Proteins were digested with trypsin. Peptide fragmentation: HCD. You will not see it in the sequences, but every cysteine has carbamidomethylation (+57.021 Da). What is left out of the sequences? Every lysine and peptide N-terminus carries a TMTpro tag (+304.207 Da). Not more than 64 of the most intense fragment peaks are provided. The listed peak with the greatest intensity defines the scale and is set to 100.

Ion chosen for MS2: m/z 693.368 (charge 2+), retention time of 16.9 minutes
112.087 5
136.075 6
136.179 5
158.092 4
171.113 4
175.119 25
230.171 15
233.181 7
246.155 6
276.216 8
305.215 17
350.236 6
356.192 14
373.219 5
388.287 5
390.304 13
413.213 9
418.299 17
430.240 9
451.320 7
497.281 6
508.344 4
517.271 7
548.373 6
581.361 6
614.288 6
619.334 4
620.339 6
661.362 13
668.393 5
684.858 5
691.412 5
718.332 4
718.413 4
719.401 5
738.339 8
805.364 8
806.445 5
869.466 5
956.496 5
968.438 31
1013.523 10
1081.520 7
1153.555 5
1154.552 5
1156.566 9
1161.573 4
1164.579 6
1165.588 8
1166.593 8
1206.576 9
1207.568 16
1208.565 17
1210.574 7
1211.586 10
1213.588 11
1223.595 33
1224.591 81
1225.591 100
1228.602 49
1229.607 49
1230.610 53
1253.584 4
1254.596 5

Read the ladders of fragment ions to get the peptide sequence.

Neutral precursor mass: 1384.721 Da, from m/z 693.368 at charge 2+.

Reading the y ions from the C-terminus, with water plus a proton (19.018) as the start:
y1 175.119: +156.101 = R
y3 373.219: +198.100 = tentatively P + T, order unknown
y4 430.240: +57.021 = G
y5 517.271: +87.031 = S
y? 968.438: +451.167 = a gap, not read here
Between the last y ion and the whole peptide (MH+): 417.29 = L/I with the terminal +304.21

The b ladder begins at 1.007 (a proton) and is read from the N-terminus:
b1 418.299: +417.292 = L/I with the terminal +304.21
b2 581.361: +163.062 = Y
b3 668.393: +87.032 = S
b5 869.466: +201.073 = tentatively N + S, order unknown
b6 956.496: +87.030 = S
b7 1013.523: +57.027 = G
Step from the final b ion to the whole peptide (MH+ - H2O): 354.20 = a gap, not read here

So far the sequence reads LYS[gap 201.073]SG[gap 198.100]R, with masses in place of the unread parts. L = Leu or Ile.

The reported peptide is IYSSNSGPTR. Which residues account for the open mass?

Gap 201.073 -> SN (201.075)
Gap 198.100 -> PT (198.100)
The whole peptide comes to 1384.727 Da, against 1384.721 measured.

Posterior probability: 99%
Peak assignments: {"968.438": "y9", "175.119": "y1", "305.215": "tag ion", "418.299": "b1", "356.192": "y3-NH3", "390.304": "a1", "1013.523": "b7", "430.240": "y4", "413.213": "y4-NH3", "517.271": "y5", "581.361": "b2", "614.288": "y6-NH3", "136.075": "immonium Y", "956.496": "b6", "373.219": "y3", "668.393": "b3", "869.466": "b5", "112.087": "immonium R-NH3", "684.858": "precursor-NH3 2+", "158.092": "y1-NH3"}